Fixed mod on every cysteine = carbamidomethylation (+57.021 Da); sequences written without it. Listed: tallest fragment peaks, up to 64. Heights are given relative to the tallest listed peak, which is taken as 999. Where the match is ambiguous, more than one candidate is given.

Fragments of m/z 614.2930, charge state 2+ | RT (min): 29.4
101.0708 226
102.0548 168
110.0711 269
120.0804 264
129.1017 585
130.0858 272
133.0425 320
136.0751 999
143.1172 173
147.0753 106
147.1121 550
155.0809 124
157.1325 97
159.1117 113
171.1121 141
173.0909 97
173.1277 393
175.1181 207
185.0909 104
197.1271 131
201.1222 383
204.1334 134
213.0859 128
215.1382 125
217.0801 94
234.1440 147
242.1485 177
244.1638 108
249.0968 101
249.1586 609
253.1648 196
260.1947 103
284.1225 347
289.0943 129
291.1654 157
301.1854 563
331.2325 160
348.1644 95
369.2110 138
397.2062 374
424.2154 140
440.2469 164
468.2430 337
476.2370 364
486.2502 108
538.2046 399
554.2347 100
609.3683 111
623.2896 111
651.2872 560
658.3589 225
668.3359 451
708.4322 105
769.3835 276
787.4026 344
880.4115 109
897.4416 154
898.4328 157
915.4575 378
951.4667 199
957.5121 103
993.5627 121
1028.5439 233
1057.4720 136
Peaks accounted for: 101.0708 -> Q immonium, 120.0804 -> F immonium, 129.1017 -> y1-H2O, 130.0858 -> y1-NH3, 133.0425 -> C(cam) immonium, 136.0751 -> Y immonium, 143.1172 -> a2, 147.1121 -> y1, 171.1121 -> b2, 424.2154 -> y4, 668.3359 -> y6, 769.3835 -> y7, 880.4115 -> y8-NH3, 897.4416 -> y8, 1057.4720 -> y9
Top hit: VACQTPFGGYK
How sure: almost certain, 99%
Alternatives: none
Modified residues: only the fixed ones; Mass error: -3.2 ppm; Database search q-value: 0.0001; Precursor neutral mass: 1226.571 Da; Cleavage: one end was not made by the enzyme; Residues the ladder does not order: V1-A2, P6-F7, G8-Y10

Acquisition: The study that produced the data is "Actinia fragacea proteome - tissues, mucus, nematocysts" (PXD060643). Organism(s): Actinia fragacea. Conditions of this sample: extract: SDT buffer protein extract, trypsin digest. Proteins were subjected to digestion with trypsin. These are HCD spectra acquired on Q Exactive HF.